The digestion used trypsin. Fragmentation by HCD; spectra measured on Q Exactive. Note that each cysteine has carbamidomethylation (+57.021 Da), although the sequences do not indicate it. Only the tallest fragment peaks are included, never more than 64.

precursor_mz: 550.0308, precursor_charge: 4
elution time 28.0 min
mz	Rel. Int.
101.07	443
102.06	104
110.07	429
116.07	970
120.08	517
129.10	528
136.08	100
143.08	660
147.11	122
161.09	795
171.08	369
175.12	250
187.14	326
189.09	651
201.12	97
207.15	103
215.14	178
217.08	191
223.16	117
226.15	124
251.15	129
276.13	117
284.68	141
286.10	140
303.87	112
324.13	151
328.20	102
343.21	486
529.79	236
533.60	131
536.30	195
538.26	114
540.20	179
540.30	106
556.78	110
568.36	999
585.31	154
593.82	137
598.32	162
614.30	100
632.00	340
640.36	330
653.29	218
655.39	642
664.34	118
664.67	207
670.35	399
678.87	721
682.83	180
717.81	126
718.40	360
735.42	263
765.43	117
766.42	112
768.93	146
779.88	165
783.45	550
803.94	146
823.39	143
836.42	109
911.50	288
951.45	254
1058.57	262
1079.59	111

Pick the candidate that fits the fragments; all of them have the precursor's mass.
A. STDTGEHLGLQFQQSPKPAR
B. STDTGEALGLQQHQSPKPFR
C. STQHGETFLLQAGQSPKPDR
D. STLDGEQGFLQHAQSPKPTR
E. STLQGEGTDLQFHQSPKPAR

Answer: A, STDTGEHLGLQFQQSPKPAR.

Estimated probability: 0.99
Fragment assignments: 101.07 [imm. Q] | 102.06 [imm. E] | 110.07 [imm. H] | 120.08 [imm. F] | 161.09 [a2] | 171.08 [b2-H2O] | 175.12 [y1] | 189.09 [b2] | 217.08 [internal TD] | 223.16 [internal HL-CO] | 226.15 [internal PK] | 251.15 [internal HL] | 276.13 [internal QF] | 284.68 [y5(2+)] | 286.10 [b3-H2O] | 324.13 [internal GEH] | 328.20 [y6(2+)] | 343.21 [y3] | 529.79 [y9(2+)] | 536.30 [y14(3+)] | 568.36 [y5] | 585.31 [y10-NH3(2+)] | 593.82 [y10(2+)] | 598.32 [y16(3+)] | 632.00 [y17(3+)] | 655.39 [y6] | 670.35 [y18(3+)] | 678.87 [y12(2+)] | 735.42 [y13(2+)] | 765.43 [y7-H2O] | 766.42 [y7-NH3] | 783.45 [y7] | 803.94 [y14(2+)] | 911.50 [y8] | 1058.57 [y9]